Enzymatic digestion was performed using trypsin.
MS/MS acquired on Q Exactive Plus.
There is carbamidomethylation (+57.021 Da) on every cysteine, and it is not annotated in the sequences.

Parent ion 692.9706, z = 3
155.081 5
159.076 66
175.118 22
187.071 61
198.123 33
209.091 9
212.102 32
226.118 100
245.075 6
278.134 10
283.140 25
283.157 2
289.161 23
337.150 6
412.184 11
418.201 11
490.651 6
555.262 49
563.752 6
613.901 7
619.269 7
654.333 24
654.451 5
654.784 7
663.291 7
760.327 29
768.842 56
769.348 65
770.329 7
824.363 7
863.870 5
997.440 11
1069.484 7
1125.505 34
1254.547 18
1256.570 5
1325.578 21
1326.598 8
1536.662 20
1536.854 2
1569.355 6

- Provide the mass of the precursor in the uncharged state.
  With 1.00728 as the proton mass, (m/z − 1.00728) × 3 = 2075.890 Da.

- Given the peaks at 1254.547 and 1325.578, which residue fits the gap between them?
  The difference is 71.031, which corresponds to alanine (A), residue mass 71.037.

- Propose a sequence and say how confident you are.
  DAEPQPNAEGANNDVHENR
P(correct): 0.99

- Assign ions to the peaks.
  175.118 (y1); 289.161 (y2); 418.201 (y3); 555.262 (y4); 278.134 (y4(2+)); 654.333 (y5); 769.348 (y6); 997.440 (y8); 1125.505 (y10); 1254.547 (y11); 1325.578 (y12); 663.291 (y12(2+)); 1536.662 (y14); 768.842 (y14(2+)); 187.071 (b2); 619.269 (y11-NH3(2+)); 654.784 (y12-NH3(2+)); 760.327 (y14-NH3(2+)); 824.363 (y15-NH3(2+)); 159.076 (a2); 198.123 (internal PQ-CO); 212.102 (internal PN); 226.118 (internal PQ); 283.140 (internal PNA); 412.184 (internal PNAE)

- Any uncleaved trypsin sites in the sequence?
  There are none.

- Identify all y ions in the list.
  y1, y2, y3, y4, y5, y6, y8, y10, y11, y12 and y14.